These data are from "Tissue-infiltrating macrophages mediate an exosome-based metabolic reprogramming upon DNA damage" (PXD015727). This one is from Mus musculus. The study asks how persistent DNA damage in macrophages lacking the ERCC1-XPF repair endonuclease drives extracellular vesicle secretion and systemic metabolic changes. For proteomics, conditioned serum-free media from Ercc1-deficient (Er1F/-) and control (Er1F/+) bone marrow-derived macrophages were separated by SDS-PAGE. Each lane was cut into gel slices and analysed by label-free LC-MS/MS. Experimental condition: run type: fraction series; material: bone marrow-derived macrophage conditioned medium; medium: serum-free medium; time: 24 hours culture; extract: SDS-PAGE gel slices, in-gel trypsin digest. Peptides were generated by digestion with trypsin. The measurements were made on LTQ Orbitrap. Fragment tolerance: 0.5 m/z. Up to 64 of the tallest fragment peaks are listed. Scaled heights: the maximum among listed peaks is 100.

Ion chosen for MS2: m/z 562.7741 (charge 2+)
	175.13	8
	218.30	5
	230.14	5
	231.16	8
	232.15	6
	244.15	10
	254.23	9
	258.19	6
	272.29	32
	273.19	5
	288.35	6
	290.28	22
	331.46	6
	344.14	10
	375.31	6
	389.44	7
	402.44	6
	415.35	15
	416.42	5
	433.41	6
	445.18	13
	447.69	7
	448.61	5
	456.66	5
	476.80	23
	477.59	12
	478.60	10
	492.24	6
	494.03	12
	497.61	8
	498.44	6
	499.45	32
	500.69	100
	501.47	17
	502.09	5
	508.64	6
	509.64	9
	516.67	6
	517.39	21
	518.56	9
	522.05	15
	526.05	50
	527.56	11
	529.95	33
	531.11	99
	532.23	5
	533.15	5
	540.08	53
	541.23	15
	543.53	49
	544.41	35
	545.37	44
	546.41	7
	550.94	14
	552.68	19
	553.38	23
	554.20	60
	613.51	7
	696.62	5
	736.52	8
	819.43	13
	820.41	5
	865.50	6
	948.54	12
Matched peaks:
m/z 476.80: y8++
m/z 494.03: y4
m/z 517.39: b4
m/z 518.56: b4 13C
m/z 554.20: p-H2O++
m/z 736.52: y6
Putative peptide: [Carbamidomethyl]-DSEKNM[Oxidation]SIK (leaning, 80%); D[Carbamidomethyl]SEKNM[Oxidation]SIK (doubtful, 10%)
The fragments leave the site open.
Protein's organism: Mus musculus